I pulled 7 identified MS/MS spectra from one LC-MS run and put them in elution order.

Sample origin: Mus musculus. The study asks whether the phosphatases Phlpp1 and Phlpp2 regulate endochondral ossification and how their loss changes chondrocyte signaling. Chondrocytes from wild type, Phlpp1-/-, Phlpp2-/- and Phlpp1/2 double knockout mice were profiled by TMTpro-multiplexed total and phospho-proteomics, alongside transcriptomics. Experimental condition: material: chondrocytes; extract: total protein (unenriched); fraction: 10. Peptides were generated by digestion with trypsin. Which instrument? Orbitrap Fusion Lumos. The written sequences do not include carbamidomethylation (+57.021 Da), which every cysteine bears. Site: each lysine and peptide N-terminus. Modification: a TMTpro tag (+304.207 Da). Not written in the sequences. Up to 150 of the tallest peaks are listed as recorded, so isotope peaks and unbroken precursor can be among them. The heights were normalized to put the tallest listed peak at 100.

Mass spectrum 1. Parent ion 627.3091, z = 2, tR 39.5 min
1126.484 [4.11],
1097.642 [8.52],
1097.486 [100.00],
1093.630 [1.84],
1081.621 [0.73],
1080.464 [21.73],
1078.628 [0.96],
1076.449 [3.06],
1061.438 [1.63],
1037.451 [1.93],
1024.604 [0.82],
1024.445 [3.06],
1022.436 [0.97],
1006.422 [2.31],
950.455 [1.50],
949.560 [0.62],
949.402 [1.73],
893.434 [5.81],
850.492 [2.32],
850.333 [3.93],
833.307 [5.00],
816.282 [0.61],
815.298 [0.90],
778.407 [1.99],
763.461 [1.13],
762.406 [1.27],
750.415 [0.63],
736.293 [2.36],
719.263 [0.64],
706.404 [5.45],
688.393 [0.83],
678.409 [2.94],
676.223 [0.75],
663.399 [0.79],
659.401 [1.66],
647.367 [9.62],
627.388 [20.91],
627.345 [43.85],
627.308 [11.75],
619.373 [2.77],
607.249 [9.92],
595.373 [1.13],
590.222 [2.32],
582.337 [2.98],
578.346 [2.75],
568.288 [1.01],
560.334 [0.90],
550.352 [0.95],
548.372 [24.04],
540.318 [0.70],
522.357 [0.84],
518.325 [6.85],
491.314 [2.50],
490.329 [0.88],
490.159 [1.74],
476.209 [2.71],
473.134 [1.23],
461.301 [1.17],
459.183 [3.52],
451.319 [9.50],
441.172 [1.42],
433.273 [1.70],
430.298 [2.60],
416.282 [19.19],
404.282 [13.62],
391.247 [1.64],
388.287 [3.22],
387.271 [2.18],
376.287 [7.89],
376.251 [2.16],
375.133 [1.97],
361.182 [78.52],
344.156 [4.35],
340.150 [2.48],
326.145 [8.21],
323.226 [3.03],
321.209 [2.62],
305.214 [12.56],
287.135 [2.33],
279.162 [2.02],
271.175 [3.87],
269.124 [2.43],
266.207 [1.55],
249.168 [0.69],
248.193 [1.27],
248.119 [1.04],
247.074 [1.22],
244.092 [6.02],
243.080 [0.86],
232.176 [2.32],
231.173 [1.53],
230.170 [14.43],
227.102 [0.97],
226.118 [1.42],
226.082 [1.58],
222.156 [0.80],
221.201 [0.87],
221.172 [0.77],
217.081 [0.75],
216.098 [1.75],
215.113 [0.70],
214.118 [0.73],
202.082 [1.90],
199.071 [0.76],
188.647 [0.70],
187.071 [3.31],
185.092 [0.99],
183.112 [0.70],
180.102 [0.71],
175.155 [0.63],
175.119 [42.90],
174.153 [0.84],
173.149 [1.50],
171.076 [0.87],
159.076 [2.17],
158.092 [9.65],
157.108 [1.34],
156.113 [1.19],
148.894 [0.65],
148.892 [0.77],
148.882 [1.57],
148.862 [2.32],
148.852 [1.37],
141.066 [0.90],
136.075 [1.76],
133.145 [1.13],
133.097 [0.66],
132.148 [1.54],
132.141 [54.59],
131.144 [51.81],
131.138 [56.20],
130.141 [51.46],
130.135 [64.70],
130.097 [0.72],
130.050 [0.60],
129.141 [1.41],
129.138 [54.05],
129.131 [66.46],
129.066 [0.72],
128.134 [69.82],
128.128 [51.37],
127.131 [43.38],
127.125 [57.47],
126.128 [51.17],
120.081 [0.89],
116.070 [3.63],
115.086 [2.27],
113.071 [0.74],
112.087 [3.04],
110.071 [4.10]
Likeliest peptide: VNEMDGER (99%)
Monoisotopic mass: 1252.6042 Da | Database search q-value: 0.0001 | Stretches of unproven order: none
Ion assignments: imm R-17 112.087; tag reporter 126.128; tag reporter 127.125; tag reporter 127.131; tag reporter 128.128; tag reporter 128.134; tag reporter 129.131; tag reporter 129.138; tag reporter 129.141; tag reporter 130.135; tag reporter 130.141; tag reporter 131.138; tag reporter 131.144; tag reporter 132.141; tag reporter 132.148; tag reporter 133.145; y1-18 157.108; y1-17 158.092; y1 175.119; y2-17 287.135; tag ion 305.214; y3-17 344.156; y3 361.182; internal NEM 375.133; a1 376.287; b1 404.282; y4-17 459.183; y4 476.209; internal NEMD 490.159; a2 490.329; b2 518.325; y5-17 590.222; y5 607.249; a3 619.373; prec^2 627.308; b3 647.367; y6-17 719.263; y6 736.293; a4 750.415; b4 778.407; y7-17 833.307; y7 850.333; b5 893.434; b6 950.455

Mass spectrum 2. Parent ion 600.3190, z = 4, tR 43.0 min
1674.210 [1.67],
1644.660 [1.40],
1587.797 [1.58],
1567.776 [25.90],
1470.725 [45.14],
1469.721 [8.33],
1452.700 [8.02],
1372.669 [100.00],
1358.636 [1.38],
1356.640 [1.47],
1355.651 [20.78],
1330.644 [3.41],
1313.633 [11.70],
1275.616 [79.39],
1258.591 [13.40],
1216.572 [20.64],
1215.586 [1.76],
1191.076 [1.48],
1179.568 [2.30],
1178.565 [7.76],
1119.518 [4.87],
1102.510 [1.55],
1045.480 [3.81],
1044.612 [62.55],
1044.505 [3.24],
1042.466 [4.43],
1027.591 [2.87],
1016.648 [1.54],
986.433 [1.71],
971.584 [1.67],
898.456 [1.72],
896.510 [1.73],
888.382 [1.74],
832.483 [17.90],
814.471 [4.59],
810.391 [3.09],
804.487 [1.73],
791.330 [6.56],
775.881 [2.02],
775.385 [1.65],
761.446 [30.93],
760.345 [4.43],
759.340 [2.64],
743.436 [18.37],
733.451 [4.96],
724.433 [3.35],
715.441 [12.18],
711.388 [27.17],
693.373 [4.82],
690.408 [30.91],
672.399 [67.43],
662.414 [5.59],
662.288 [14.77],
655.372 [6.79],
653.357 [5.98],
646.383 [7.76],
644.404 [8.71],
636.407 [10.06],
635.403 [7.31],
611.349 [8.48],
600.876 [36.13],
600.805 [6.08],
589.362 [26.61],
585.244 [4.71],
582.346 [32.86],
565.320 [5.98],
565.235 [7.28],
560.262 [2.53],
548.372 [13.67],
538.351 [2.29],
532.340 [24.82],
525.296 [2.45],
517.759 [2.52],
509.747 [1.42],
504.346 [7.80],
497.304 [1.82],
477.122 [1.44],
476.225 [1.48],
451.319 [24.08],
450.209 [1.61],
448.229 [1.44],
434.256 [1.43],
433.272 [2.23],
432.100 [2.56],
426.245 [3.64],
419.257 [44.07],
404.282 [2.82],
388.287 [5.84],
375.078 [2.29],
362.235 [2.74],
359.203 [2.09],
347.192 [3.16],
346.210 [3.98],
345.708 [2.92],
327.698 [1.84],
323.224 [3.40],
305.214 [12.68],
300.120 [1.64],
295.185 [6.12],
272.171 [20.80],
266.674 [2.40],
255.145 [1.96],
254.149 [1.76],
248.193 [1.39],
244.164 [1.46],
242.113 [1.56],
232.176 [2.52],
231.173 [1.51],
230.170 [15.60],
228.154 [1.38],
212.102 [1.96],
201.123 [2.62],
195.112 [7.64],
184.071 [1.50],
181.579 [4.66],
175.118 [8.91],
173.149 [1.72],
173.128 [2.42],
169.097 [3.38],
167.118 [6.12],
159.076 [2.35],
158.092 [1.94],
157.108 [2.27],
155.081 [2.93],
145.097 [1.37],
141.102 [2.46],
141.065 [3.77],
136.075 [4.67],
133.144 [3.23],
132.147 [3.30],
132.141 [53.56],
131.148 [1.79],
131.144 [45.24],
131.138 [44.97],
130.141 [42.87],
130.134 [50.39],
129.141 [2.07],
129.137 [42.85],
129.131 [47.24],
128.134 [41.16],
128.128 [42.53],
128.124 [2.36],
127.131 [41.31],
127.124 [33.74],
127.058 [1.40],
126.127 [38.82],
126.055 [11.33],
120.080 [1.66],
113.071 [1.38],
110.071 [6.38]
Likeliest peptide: NLGTAAPPPPGSHADEPGRPR (99%)
Monoisotopic mass: 2397.2474 Da | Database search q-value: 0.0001 | Stretches of unproven order: G11-S12, H13-D15, P17-R19
Ion assignments: imm H 110.071; tag reporter 126.127; tag reporter 127.124; tag reporter 127.131; tag reporter 128.124; tag reporter 128.128; tag reporter 128.134; tag reporter 129.131; tag reporter 129.137; tag reporter 129.141; tag reporter 130.134; tag reporter 130.141; tag reporter 131.138; tag reporter 131.144; tag reporter 131.148; tag reporter 132.141; tag reporter 132.147; tag reporter 133.144; internal GT-18 141.065; internal AP-28 141.102; internal PG 155.081; y1-18 157.108; y1-17 158.092; internal GT 159.076; internal PP-28 167.118; internal AP 169.097; y1 175.118; internal PP 195.112; internal PGS 242.113; y2-17 255.145; y2 272.171; tag ion 305.214; y6-18^2 347.192; b1 419.257; internal PGSHA 450.209; internal PPGSH 476.225; a2 504.346; y9^2 517.759; b2 532.340; internal PGSHAD 565.235; y5-17 565.320; y5 582.346; b3 589.362; a4 662.414; b4-18 672.399; b4 690.408; y6-18 693.373; y6 711.388; a5 733.451; b5-18 743.436; b5 761.446; a6 804.487; b6-18 814.471; b6 832.483; y11 1178.565; y11 M+1 1179.568; y12-17 1258.591; y12 1275.616; y13-17 1355.651; y13 1372.669; y14-17 1452.700; y14 1469.721

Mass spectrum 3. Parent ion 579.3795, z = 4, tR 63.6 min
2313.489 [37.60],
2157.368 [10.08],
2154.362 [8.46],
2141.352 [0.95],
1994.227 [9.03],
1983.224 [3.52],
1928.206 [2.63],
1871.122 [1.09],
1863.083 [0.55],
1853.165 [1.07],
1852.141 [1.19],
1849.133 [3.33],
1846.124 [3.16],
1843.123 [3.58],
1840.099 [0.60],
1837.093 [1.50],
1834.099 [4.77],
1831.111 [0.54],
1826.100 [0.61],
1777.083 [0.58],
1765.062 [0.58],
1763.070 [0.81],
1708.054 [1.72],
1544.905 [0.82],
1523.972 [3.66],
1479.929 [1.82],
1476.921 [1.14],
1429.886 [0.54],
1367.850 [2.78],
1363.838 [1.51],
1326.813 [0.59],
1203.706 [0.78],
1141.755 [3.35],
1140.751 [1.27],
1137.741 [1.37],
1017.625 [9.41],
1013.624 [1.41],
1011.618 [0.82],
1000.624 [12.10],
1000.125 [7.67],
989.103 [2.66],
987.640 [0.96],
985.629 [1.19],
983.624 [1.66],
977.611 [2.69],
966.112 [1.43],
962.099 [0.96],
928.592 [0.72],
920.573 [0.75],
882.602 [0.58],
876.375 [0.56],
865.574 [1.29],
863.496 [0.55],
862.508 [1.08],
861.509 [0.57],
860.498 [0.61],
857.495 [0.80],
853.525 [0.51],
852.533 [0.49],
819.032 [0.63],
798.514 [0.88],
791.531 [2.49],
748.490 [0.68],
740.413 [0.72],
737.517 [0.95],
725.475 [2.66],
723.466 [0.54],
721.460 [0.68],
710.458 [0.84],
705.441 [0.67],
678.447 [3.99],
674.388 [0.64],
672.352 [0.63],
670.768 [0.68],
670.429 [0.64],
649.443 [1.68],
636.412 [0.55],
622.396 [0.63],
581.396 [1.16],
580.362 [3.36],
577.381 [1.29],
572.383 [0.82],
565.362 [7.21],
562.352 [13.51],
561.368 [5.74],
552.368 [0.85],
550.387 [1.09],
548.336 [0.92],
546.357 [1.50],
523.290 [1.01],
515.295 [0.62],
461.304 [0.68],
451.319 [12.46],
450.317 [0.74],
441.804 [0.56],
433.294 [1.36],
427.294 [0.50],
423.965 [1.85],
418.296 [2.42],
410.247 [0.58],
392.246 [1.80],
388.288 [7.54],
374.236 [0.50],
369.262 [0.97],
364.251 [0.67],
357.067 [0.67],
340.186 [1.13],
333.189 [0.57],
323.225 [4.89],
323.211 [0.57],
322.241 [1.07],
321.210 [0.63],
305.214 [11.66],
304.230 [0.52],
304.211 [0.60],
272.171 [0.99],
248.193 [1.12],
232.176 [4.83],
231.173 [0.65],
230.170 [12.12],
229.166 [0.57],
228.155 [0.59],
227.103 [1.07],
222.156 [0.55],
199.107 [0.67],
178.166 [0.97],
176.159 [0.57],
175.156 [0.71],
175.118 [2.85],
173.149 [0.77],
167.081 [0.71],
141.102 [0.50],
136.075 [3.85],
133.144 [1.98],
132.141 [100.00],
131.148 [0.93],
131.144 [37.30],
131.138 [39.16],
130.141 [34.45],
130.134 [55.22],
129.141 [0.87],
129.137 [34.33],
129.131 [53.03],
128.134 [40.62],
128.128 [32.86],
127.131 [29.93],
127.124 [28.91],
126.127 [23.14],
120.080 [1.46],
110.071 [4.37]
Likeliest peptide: KQKPELLNK (99%)
Monoisotopic mass: 2313.4890 Da | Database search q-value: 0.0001 | Stretches of unproven order: none
Ion assignments: tag reporter 126.127; tag reporter 127.124; tag reporter 127.131; tag reporter 128.128; tag reporter 128.134; tag reporter 129.131; tag reporter 129.137; tag reporter 129.141; tag reporter 130.134; tag reporter 130.141; tag reporter 131.138; tag reporter 131.144; tag reporter 131.148; tag reporter 132.141; tag reporter 133.144; tag ion 305.214; b1^2 369.262; b2^2 433.294; y1 451.319; b6^3 546.357; y2-17 548.336; y2 565.362; b3^2 649.443; y3 678.447; b1 737.517; y4 791.531; b6^2 819.032; b2 865.574; y5 920.573; y6 1017.625; b5 1523.972

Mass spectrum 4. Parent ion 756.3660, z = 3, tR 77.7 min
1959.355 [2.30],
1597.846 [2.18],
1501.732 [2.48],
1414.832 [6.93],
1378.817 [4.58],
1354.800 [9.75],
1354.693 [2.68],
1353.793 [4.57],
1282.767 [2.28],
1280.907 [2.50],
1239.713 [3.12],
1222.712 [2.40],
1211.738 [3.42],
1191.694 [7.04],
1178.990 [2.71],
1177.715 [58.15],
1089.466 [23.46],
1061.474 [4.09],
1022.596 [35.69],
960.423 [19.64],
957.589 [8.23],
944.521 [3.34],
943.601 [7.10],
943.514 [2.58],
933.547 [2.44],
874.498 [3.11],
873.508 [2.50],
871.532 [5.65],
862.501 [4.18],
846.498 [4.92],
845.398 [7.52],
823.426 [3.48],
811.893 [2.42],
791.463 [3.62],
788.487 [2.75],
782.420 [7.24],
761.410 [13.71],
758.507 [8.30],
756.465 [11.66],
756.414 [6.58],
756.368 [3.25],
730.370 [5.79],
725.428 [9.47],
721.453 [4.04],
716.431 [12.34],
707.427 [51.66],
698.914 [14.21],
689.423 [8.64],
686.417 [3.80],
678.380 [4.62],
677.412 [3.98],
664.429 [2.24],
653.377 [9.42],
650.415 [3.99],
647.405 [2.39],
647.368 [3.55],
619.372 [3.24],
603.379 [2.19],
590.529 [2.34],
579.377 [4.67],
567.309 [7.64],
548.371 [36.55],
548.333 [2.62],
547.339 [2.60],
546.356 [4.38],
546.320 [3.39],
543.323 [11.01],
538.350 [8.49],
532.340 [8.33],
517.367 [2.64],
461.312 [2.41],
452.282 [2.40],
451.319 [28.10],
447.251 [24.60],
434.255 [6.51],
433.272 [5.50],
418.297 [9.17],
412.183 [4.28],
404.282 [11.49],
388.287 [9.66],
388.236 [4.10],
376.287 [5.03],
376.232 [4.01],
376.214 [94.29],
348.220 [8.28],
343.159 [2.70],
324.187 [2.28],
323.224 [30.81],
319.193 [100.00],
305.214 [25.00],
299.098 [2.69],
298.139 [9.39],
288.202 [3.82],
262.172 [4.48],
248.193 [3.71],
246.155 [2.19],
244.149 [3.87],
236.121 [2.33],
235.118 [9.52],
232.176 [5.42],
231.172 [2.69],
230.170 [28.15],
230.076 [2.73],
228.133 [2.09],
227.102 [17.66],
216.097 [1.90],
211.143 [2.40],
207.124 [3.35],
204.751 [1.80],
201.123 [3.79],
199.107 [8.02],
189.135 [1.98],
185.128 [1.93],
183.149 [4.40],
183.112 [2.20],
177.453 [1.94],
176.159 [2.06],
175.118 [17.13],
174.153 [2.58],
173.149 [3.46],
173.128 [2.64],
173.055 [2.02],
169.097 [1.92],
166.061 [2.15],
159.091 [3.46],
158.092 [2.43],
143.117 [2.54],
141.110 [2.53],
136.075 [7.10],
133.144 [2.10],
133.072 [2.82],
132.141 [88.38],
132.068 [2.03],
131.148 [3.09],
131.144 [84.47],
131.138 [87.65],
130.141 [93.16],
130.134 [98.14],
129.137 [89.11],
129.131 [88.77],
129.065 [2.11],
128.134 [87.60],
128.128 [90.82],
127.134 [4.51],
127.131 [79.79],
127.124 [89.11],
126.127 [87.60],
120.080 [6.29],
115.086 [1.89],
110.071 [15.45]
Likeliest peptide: FDYDDEPEAVEDSK (90%)
Monoisotopic mass: 2266.0774 Da | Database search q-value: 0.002 | Stretches of unproven order: P7-V10
Ion assignments: imm F 120.080; tag reporter 126.127; tag reporter 127.124; tag reporter 127.131; tag reporter 127.134; tag reporter 128.128; tag reporter 128.134; tag reporter 129.131; tag reporter 129.137; tag reporter 130.134; tag reporter 130.141; tag reporter 131.138; tag reporter 131.144; tag reporter 131.148; tag reporter 132.141; tag reporter 133.144; imm Y 136.075; tag ion 305.214; y1 451.319; b1 452.282; y2 538.350; b2 567.309; y3 653.377; b3 730.370; prec^3 756.368; y4 782.420; b4 845.398; b5 960.423; a6 1061.474; b6 1089.466
Probably co-isolated: EIMIAAQK/2 at m/z 756.46, with b2 547.339; y2 579.377; y3 650.415; b3 678.380; y4 721.453; b4 791.463; b5 862.501

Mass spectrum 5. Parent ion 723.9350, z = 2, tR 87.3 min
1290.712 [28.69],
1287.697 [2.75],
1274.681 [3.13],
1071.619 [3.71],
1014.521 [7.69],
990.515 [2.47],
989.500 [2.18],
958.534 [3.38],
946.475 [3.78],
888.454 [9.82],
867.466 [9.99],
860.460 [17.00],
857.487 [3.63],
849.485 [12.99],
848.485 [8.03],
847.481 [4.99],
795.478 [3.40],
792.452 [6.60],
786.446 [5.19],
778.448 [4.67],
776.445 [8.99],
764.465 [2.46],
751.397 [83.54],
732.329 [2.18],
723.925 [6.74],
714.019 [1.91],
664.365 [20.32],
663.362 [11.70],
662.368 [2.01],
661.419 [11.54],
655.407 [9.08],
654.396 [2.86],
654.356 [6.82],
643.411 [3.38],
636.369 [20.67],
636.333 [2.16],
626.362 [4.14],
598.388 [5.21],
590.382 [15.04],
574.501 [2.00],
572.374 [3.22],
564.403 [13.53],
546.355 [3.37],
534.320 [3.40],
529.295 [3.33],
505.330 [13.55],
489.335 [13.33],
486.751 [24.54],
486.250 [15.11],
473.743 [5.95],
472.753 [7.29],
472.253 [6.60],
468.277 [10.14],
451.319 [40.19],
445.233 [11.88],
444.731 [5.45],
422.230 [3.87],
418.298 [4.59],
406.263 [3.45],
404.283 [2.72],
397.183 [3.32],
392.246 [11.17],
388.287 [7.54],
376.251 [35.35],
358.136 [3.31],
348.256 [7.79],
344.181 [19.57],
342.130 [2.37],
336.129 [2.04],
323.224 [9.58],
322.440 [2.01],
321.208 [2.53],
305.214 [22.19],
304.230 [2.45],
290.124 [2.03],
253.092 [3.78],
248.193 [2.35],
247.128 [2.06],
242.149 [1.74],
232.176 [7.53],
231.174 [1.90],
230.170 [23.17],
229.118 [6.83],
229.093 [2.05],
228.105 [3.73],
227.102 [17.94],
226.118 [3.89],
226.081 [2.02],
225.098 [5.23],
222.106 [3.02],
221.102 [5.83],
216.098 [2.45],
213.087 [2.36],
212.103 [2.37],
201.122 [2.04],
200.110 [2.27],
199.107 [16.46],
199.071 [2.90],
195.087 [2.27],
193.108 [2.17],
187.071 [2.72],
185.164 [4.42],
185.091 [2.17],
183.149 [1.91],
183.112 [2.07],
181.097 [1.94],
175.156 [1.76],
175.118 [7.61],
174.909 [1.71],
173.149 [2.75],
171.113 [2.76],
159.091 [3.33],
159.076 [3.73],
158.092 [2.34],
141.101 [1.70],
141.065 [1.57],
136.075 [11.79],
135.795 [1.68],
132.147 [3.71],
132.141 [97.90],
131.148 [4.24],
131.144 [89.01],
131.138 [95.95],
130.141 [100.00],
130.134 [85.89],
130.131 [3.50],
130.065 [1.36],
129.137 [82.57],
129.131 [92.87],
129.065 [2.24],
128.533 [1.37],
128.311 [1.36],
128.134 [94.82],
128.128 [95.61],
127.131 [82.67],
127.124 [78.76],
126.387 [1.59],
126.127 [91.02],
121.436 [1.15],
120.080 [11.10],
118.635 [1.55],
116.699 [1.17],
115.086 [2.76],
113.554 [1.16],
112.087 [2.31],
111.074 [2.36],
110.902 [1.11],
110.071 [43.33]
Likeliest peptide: AITAMGFK (99%)
Monoisotopic mass: 1445.8562 Da | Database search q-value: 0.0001 | Stretches of unproven order: none
Ion assignments: imm F 120.080; tag reporter 126.127; tag reporter 127.124; tag reporter 127.131; tag reporter 128.128; tag reporter 128.134; tag reporter 129.131; tag reporter 129.137; tag reporter 130.131; tag reporter 130.134; tag reporter 130.141; tag reporter 131.138; tag reporter 131.144; tag reporter 131.148; tag reporter 132.141; tag reporter 132.147; tag ion 305.214; a1 348.256; b1 376.251; y1 451.319; b2 489.335; b3-18 572.374; b3 590.382; y2 598.388; b4-18 643.411; y3 655.407; b4 661.419; a5 764.465; y4 786.446; b5 792.452; b6 849.485; y5 857.487; y6 958.534; y7 1071.619
Probably co-isolated: ASAELALGENNEVLK/3 at m/z 722.75, with b3 534.320; y2 564.403; b4 663.362; b5 776.445; b6 847.481

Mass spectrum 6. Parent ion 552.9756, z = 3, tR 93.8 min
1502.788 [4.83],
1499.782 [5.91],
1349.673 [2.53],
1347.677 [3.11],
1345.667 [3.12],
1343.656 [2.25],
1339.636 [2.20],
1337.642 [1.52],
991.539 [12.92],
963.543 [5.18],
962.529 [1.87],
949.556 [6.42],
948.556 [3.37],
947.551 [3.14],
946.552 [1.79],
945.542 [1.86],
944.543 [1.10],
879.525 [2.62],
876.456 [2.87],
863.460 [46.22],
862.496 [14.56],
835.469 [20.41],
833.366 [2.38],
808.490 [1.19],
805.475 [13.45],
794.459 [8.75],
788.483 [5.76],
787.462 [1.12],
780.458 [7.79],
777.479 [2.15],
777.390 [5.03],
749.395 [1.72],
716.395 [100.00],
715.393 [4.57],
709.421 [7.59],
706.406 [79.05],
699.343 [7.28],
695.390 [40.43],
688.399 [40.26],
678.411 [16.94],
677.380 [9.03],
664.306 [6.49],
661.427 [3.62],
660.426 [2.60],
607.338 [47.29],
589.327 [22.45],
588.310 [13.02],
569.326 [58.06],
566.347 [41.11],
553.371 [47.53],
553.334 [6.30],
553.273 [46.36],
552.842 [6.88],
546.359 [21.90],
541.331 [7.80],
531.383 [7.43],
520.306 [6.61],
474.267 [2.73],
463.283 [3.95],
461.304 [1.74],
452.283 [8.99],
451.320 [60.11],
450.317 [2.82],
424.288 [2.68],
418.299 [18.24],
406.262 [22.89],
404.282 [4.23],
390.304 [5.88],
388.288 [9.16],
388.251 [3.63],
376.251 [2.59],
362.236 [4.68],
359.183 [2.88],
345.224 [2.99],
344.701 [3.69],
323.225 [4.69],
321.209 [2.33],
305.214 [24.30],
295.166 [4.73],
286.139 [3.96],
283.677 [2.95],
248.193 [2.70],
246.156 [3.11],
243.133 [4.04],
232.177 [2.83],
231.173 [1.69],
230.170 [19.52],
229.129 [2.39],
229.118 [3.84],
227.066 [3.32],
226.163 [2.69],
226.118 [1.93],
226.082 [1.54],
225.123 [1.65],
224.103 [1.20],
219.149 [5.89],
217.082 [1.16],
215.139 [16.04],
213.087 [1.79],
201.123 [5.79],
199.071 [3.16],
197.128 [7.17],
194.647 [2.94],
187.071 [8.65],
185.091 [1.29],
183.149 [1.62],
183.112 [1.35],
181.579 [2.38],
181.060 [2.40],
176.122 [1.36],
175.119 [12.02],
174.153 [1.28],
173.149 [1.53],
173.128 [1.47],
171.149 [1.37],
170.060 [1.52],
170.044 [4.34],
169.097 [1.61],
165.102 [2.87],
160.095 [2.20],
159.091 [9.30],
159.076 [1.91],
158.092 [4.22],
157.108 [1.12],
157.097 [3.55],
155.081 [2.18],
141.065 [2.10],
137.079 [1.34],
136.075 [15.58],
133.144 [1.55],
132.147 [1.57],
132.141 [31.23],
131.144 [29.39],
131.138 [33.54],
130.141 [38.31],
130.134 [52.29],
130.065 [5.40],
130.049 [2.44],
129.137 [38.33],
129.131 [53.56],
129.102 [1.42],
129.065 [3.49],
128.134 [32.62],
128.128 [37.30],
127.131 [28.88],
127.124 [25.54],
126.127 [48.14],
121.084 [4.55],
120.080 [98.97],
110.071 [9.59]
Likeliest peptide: TYFFVEDK (99%)
Monoisotopic mass: 1655.9056 Da | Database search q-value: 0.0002 | Stretches of unproven order: none
Ion assignments: imm F 120.080; imm F M+1 121.084; tag reporter 126.127; tag reporter 127.124; tag reporter 127.131; tag reporter 128.128; tag reporter 128.134; tag reporter 129.131; tag reporter 129.137; tag reporter 130.134; tag reporter 130.141; tag reporter 131.138; tag reporter 131.144; tag reporter 132.141; tag reporter 132.147; tag reporter 133.144; imm Y 136.075; imm Y M+1 137.079; internal VE-28 201.123; y1^2 226.163; internal VE 229.118; y2^2 283.677; tag ion 305.214; b1 406.262; y1 451.320; a2 541.331; y2 566.347; b2 569.326; y3-18 677.380; a3 688.399; y3 695.390; b3 716.395; y4 794.459; a4 835.469; b4 863.460; b5 962.529

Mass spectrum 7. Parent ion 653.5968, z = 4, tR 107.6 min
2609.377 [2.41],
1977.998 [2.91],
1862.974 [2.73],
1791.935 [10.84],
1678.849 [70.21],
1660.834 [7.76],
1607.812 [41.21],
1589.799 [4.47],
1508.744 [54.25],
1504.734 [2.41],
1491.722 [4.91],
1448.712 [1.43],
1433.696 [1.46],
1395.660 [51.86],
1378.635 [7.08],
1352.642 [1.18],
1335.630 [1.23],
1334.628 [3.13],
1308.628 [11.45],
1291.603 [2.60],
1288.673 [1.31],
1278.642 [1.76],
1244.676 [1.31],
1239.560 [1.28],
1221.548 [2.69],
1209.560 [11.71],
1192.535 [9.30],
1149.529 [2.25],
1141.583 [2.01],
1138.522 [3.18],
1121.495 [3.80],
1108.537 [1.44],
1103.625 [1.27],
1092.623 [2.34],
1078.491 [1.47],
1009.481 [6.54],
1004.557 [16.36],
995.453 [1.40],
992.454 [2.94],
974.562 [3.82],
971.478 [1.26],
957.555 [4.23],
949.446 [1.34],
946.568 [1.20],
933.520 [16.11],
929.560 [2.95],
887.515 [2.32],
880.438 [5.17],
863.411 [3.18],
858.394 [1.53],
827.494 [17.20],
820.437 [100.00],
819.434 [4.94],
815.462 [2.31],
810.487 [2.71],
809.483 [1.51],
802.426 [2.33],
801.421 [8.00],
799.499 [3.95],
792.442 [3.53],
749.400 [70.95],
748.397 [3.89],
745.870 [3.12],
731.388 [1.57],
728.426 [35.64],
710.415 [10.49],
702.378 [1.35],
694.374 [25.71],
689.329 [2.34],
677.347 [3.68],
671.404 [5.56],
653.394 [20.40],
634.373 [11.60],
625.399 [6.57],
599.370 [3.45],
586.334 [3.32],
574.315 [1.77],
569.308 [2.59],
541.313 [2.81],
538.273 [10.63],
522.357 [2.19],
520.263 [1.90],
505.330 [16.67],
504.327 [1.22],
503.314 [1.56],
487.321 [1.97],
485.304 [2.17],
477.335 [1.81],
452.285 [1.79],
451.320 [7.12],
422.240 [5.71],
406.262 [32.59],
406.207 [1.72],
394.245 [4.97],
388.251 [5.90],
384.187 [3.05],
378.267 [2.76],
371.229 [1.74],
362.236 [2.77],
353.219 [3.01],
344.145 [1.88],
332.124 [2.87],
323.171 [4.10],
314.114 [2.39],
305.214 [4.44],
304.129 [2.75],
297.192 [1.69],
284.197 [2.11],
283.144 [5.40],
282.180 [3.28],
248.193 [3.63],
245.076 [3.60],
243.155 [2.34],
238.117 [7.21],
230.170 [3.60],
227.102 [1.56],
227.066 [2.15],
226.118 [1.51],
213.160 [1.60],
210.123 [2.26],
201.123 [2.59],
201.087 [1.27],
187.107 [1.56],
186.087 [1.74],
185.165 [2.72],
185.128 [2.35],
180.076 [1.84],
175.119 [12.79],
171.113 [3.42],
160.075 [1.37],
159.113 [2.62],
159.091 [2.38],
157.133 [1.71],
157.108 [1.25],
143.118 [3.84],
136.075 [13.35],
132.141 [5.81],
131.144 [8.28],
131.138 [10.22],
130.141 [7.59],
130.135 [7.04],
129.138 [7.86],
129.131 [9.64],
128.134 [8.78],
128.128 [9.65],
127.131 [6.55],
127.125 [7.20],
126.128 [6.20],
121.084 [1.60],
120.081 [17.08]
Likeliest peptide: TVEDAIAVLSVAEEADRHPER (99%)
Monoisotopic mass: 2610.3574 Da | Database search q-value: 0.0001 | Stretches of unproven order: A15-D16, H18-E20
Ion assignments: tag reporter 126.128; tag reporter 127.125; tag reporter 127.131; tag reporter 128.128; tag reporter 128.134; tag reporter 129.131; tag reporter 129.138; tag reporter 130.135; tag reporter 130.141; tag reporter 131.138; tag reporter 131.144; tag reporter 132.141; internal AV-28 143.118; y1-18 157.108; internal AI-28 157.133; internal SV-28 159.113; internal AV 171.113; y1 175.119; internal AI 185.128; internal VL-28 185.165; internal SV 187.107; internal AE 201.087; internal LS 201.123; internal VL 213.160; internal ED-18 227.066; internal PE 227.102; internal ED 245.076; internal IAV 284.197; tag ion 305.214; internal VED 344.145; internal AVLS 371.229; a1 378.267; y3-17 384.187; b1 406.262; a2 477.335; b2-18 487.321; b2 505.330; y4-18 520.263; y4 538.273; b3 634.373; y5-17 677.347; y12-18^2 689.329; y5 694.374; b4-18 731.388; y13-18^2 745.870; b4 749.400; a5 792.442; b5 820.437; y7-17 863.411; y7 880.438; b6 933.520; y8-17 992.454; b7 1004.557; y8 1009.481; b8 1103.625; y9-17 1121.495; y9 1138.522; y10-17 1192.535; y10 1209.560; y11-17 1291.603; y11 1308.628; y12-17 1378.635; y12 1395.660; y13-17 1491.722; y13 1508.744; y14-18 1589.799; y14 1607.812; y15-18 1660.834; y15 1678.849; y16 1791.935; y17 1862.974; y18 1977.998